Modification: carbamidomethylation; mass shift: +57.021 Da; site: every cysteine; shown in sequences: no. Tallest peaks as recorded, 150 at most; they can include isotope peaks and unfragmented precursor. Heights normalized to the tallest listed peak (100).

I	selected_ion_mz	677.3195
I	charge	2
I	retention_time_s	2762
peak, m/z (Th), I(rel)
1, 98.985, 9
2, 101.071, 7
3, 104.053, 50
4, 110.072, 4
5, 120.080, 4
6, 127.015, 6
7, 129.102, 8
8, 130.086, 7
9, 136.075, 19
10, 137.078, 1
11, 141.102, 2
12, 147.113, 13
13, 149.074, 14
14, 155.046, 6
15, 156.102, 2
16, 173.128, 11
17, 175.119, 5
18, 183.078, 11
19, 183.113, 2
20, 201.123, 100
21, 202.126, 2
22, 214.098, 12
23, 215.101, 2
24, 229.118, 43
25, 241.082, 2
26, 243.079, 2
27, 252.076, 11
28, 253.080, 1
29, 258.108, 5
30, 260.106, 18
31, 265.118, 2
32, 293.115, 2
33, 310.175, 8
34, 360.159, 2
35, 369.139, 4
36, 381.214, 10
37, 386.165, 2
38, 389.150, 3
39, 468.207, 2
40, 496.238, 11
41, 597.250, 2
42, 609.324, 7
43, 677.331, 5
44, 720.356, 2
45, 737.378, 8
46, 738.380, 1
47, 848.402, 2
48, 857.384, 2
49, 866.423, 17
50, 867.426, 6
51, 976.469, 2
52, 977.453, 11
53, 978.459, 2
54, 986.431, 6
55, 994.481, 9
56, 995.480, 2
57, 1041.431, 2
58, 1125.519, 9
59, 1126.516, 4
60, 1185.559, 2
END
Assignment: DIMQEQLDAYK
Estimated probability: 99%
Modified residues: none
Mass error: -2.8 ppm
Bond coverage: 9 of 10
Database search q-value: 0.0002
From protein: Chemotaxis protein CheA (cheA, P07363)
Residues: 96-106
Protein's organism: Escherichia coli
Measured neutral mass: 1352.624 Da
Stretches of unproven order: D1-I2
Assigned peaks: 147.11 y(1); 310.18 y(2); 381.21 y(3); 496.24 y(4); 609.32 y(5); 737.38 y(6); 866.42 y(7); 994.48 y(8); 1125.52 y(9); 229.12 b(2); 360.16 b(3); 129.10 y(1)-H2O; 130.09 y(1)-NH3; 720.36 y(6)-NH3; 848.40 y(7)-H2O; 976.47 y(8)-H2O; 977.45 y(8)-NH3; 201.12 a(2); 258.11 internal QE; 260.11 internal MQ; 386.17 internal QEQ; 389.15 internal MQE; 101.07 imm(Q); 104.05 imm(M); 136.08 imm(Y); 137.08 imm(Y) isotope; 202.13 a(2) isotope; 738.38 y(6) isotope; 867.43 y(7) isotope; 978.46 y(8)-NH3 isotope; 995.48 y(8) isotope; 1126.52 y(9) isotope

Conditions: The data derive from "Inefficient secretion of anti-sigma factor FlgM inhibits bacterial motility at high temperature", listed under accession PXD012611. Sample organism: Escherichia coli. SLS lysis with heat and sonication, reduction, alkylation, trypsin digestion, C18 cleanup; pooled peptides split into 6 high-pH fractions for library; nanoLC C18 on Q Exactive Plus, DDA top10 for library, DIA 19 windows for samples. Sample details: run type: fraction series; material: cells; pool: peptides of all growth temperatures (37°C and 42°C); extract: high pH reversed-phase peptide fraction. The peptides result from digestion with trypsin.